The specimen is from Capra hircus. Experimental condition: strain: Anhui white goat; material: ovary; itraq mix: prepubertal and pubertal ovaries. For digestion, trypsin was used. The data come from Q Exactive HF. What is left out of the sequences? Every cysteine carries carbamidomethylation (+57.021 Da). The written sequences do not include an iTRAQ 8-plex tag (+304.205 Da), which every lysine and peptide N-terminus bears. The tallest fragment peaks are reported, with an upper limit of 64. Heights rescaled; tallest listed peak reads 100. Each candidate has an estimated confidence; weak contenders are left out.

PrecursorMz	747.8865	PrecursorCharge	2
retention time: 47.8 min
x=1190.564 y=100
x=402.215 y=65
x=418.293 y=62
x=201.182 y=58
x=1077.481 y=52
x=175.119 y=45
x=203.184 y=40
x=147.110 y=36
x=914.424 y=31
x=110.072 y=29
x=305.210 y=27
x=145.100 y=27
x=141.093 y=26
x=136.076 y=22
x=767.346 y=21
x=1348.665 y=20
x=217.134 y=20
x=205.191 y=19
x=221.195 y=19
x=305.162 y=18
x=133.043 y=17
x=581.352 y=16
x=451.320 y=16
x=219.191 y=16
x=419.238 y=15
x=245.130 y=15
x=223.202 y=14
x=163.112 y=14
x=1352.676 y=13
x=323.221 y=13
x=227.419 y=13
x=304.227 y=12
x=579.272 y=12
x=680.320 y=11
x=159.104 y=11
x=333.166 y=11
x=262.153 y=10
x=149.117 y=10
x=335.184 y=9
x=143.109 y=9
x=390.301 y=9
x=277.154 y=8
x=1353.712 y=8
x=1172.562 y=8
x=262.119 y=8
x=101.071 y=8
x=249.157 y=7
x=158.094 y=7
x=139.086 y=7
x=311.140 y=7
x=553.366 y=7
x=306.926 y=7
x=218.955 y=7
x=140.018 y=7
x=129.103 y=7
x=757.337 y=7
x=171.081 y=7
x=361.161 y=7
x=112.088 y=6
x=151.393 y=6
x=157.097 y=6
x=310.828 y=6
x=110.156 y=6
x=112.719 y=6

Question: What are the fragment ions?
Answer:
y1 +R 175.119
y3 +PF 419.238
y4 +C 579.272
y5 +T 680.320
y6 +S 767.346
y7 +F 914.424
y8 +Y 1077.481
b1 +L 418.293
b2 +Y 581.352
y1-NH3 158.094
y2-NH3 305.162
y3-NH3 402.215
a1 390.301
a2 553.366
R-NH3 immonium 112.088
C(cam) immonium 133.043
Y immonium 136.076
intact tag 305.210

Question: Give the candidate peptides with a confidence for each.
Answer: LYFSTCPFR 0.99

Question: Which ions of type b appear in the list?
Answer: b1 and b2.

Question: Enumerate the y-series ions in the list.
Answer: y1, y3, y4, y5, y6, y7 and y8.

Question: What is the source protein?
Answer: Nuclear pore complex protein Nup155 (NUP155, A0A452EYE3), residues 368 to 376; it is shared, with other genes numbering 1.

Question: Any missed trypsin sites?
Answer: It has none.